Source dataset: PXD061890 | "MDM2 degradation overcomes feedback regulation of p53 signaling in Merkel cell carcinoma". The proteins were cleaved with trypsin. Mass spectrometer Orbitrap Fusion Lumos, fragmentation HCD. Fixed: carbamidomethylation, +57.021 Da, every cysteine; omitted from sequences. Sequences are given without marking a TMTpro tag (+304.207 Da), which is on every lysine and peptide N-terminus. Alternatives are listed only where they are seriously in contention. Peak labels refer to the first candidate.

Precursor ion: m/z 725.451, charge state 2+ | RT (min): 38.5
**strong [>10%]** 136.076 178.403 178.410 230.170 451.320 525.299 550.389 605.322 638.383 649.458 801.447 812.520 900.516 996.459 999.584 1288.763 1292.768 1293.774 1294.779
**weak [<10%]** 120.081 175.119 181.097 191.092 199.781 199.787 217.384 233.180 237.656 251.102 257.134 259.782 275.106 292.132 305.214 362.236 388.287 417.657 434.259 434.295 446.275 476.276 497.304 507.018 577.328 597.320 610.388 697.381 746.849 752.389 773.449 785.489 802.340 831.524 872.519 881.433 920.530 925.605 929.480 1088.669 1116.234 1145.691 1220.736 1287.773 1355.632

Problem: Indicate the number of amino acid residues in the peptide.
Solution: It contains 7 residues.

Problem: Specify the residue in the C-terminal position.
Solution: K, lysine.

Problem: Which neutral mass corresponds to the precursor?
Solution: It is 1448.887 Da, since (m/z − 1.00728) × 2 gives that value.

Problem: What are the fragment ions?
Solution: imm(Y) at 136.076, intact tag at 305.214, b1 at 362.236, y1-17 at 434.295, y1 at 451.320, a2 at 497.304, b2 at 525.299, y2 at 550.389, a3 at 610.388, b3 at 638.383, y3 at 649.458, a4 at 773.449, b4 at 801.447, y4 at 812.520, a5 at 872.519, b5 at 900.516, y5 at 925.605, b6 at 999.584, y6 at 1088.669

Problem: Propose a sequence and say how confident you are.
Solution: GYIYVVK 99%